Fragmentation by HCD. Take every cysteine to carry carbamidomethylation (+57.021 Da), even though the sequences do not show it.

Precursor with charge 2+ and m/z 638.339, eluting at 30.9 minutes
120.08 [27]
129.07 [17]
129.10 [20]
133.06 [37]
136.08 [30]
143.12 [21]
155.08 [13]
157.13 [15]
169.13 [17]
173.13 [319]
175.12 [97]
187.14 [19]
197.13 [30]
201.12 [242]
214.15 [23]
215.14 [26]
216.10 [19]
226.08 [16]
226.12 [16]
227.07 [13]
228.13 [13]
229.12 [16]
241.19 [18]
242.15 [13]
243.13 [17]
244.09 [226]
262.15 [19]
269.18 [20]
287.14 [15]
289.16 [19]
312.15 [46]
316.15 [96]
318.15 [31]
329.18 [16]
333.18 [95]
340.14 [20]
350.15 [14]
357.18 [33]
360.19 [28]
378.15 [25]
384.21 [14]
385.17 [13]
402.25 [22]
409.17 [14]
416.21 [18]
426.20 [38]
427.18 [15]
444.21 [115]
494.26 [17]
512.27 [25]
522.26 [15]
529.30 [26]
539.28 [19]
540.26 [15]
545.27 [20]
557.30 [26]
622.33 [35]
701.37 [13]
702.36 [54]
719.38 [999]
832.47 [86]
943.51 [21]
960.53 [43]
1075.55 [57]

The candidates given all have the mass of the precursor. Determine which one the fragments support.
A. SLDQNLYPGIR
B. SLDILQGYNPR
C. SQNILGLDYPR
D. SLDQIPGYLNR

Select D (SLDQIPGYLNR).

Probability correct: 99%
Ions assigned: y(1) +R at 175.12, y(2) +N at 289.16, y(3) +L at 402.25, y(5) +GY at 622.33, y(6) +P at 719.38, y(6)++ at 360.19, y(7) +I at 832.47, y(8) +Q at 960.53, y(9) +D at 1075.55, b(2) +SL at 201.12, b(3) +D at 316.15, b(4) +Q at 444.21, b(5) +I at 557.30, y(6)-NH3 at 702.36, b(4)-H2O at 426.20, b(4)-NH3 at 427.18, b(5)-H2O at 539.28, b(5)-NH3 at 540.26, a(2) at 173.13, a(4) at 416.21, a(5) at 529.30, internal PG at 155.08, internal QI-CO at 214.15, internal DQ-CO at 216.10, internal LN at 228.13, internal LD at 229.12, internal QI at 242.15, internal DQ at 244.09, internal PGY at 318.15, internal LDQ at 357.18, internal PGYLN at 545.27, immonium Y at 136.08